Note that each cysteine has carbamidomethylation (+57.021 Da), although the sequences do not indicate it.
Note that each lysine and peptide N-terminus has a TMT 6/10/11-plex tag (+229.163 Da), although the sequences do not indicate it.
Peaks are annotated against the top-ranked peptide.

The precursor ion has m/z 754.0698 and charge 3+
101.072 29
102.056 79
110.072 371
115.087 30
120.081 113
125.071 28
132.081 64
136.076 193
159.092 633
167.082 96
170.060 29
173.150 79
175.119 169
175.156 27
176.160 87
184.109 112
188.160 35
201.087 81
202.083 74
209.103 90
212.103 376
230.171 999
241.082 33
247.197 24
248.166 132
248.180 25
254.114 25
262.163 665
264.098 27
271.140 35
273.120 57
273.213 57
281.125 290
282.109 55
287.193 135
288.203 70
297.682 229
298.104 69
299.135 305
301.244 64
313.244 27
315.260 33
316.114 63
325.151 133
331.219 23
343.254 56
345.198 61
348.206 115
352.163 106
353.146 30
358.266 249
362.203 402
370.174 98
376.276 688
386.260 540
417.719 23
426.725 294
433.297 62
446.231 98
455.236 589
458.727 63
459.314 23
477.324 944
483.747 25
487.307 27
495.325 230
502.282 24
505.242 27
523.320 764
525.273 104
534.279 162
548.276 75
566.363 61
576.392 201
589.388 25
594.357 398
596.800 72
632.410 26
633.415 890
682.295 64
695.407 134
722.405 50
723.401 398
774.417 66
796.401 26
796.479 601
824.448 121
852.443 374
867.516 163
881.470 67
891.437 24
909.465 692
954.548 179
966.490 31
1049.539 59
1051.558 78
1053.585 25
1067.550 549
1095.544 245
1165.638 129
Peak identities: 376.276 = y1; 477.324 = y2; 576.392 = y3; 633.415 = y4; 796.479 = y5; 867.516 = y6; 954.548 = y7; 1165.638 = y9; 287.193 = b1; 386.260 = b2; 523.320 = b3; 262.163 = b3(2+); 594.357 = b4; 297.682 = b4(2+); 723.401 = b5; 362.203 = b5(2+); 852.443 = b6; 426.725 = b6(2+); 909.465 = b7; 455.236 = b7(2+); 1095.544 = b8; 548.276 = b8(2+); 596.800 = b9(2+); 459.314 = y2-H2O; 1051.558 = y8-NH3; 417.719 = b6-H2O(2+); 446.231 = b7-H2O(2+); 358.266 = a2; 495.325 = a3; 566.363 = a4; 695.407 = a5; 824.448 = a6; 881.470 = a7; 1067.550 = a8; 184.109 = int(PN-CO); 201.087 = int(AE); 202.083 = int(NS); 209.103 = int(HA); 212.103 = int(PN); 273.120 = int(NSA); 281.125 = int(PNS-H2O); 298.104 = int(EEG-H2O); 299.135 = int(PNS); 316.114 = int(EEG); 370.174 = int(PNSA); 102.056 = imm(E); 110.072 = imm(H); 136.076 = imm(Y); 159.092 = imm(W); 230.171 = tag ion
Peptide call: GVHAEEGWPNSAYGVTK
Conf.: 99%
Other possibilities: none found
Molecular formula: C96[13C]8H156N24[15N]2O30; Mass error: +8.2 ppm; Backbone bonds with an ion: 16 of 16; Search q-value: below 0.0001; Protein: Carbonyl reductase [NADPH] 1 (Cbr1, P48758); Location: 182-198

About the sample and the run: Species sampled: Mus musculus. The protease here was trypsin. The instrument used was Q Exactive HF.